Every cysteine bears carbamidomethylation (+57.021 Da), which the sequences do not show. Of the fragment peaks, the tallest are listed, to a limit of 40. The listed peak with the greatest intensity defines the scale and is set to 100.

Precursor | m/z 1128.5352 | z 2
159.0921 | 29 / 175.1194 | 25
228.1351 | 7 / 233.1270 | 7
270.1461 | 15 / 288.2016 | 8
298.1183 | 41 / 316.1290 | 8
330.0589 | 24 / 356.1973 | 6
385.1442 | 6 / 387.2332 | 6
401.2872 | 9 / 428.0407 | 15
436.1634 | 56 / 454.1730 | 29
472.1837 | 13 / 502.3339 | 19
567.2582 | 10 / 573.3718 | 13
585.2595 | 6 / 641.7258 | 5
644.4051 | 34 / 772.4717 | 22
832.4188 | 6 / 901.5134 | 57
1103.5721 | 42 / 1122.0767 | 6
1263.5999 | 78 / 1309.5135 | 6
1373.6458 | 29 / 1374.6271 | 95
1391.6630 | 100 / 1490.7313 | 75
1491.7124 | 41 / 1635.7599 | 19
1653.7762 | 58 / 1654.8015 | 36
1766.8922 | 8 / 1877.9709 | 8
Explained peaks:
159.0921,immonium W
175.1194,y1
228.1351,VQ internal
288.2016,y2
298.1183,b2-18
316.1290,b2
385.1442,b3-18
401.2872,y3
472.1837,b4-18
502.3339,y4
573.3718,y5
585.2595,b5-18
644.4051,y6
772.4717,y7
901.5134,y8
1103.5721,y10
1263.5999,y11
1373.6458,y12-18
1374.6271,y12-17
1391.6630,y12
1490.7313,y13
1635.7599,y14-18
1653.7762,y14
1766.8922,y15
Match: EWSSLYVQCSDEQAATLLR
Reliability: confident, 99%
Other candidates: none in contention
Formula: C97H150N26O34S; Calculated mass: 2255.0528 Da; Matched intensity: 74%; Cleavages seen: 15 of 18; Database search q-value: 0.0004; Measured neutral mass: 2255.056 Da; Order taken from the database: E1-W2, S10-D11

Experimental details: Proteolytic enzyme: trypsin.